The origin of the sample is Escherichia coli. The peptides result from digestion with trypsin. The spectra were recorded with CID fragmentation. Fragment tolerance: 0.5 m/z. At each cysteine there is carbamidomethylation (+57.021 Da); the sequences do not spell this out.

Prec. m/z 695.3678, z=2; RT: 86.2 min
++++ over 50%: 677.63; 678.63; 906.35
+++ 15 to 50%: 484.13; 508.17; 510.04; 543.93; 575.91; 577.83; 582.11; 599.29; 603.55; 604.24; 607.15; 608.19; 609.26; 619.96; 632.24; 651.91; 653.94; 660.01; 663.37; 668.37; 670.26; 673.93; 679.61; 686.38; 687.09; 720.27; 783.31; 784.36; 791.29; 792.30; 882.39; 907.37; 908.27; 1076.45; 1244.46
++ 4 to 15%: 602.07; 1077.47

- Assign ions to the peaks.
  508.17 [y(4)], 607.15 [y(5) +V], 720.27 [y(6) +L], 791.29 [y(7) +A], 906.35 [y(8) +D], 1076.45 [y(10) +GL], 603.55 [y(11)²⁺ +E], 484.13 [b(5)], 599.29 [b(6) +D], 670.26 [b(7) +A], 783.31 [b(8) +L], 882.39 [b(9) +V], 686.38 [prec-H2O²⁺], 687.09 [prec-NH3²⁺], 608.19 [y(5) 13C], 907.37 [y(8) 13C], 1077.47 [y(10) 13C]

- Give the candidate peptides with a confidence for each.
  LAEGLDALVM[Oxidation]DVK - high, 99%

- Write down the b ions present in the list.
  b5, b6, b7, b8 and b9.

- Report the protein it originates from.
  Thymidine phosphorylase (deoA, Q8XB35), residues 192 to 204.

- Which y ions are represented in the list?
  y4, y5, y6, y7, y8, y10 and y11.

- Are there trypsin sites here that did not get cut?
  Count: 0.